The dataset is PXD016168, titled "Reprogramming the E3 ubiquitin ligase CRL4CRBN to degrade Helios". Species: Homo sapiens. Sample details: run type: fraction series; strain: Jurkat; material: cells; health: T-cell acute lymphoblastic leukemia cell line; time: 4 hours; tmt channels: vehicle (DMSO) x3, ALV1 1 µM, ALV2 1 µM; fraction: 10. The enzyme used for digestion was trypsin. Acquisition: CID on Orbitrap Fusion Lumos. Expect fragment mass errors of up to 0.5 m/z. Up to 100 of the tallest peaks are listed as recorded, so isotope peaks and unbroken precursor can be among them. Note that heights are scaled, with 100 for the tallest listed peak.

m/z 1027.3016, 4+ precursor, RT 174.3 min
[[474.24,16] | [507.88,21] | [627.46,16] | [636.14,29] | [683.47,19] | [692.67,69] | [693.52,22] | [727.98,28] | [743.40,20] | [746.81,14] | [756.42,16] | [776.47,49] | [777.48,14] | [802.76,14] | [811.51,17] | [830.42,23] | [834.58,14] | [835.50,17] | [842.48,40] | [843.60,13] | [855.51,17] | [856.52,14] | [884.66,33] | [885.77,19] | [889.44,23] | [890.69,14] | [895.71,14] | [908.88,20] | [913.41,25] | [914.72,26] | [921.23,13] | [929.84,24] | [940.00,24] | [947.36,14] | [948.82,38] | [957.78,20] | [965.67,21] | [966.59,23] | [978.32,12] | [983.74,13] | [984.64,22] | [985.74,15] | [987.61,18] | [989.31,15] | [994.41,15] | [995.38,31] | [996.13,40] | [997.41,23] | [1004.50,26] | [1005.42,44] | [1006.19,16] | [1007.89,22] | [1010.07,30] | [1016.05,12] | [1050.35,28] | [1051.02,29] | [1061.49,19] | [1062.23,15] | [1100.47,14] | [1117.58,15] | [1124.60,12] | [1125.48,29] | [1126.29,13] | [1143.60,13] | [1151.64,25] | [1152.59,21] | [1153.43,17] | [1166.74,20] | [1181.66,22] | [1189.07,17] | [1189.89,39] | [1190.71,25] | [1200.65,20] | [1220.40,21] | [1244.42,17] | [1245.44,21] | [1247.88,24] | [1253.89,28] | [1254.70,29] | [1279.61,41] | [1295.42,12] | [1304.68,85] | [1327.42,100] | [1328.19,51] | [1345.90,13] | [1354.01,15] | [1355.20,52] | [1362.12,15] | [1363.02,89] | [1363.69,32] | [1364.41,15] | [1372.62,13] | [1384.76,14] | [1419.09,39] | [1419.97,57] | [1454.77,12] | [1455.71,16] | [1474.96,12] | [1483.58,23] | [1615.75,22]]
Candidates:
1. [TMT6plex]-EQQQVATQQLAFQQQLLQM[Oxidation]QQLQQQHLLSLQR [high]
Mods: a TMT 6/10/11-plex tag on the N-terminus and oxidation on M19 | Mass error: +1.9 ppm | Organism: Homo sapiens | Neutral mass: 4105.177 Da
Assigned peaks: 994.41 y8, 1363.69 y11, 1004.50 y16 2+, 1189.07 y19 2+, 1419.09 y23 2+, 743.40 b4, 842.48 b5, 913.41 b6, 1454.77 b11, 1050.35 b16 2+, 1124.60 b8-H2O, 1419.97 b22-H2O 2+, 1125.48 y18 2+ or b8-NH3, 843.60 b5 isotope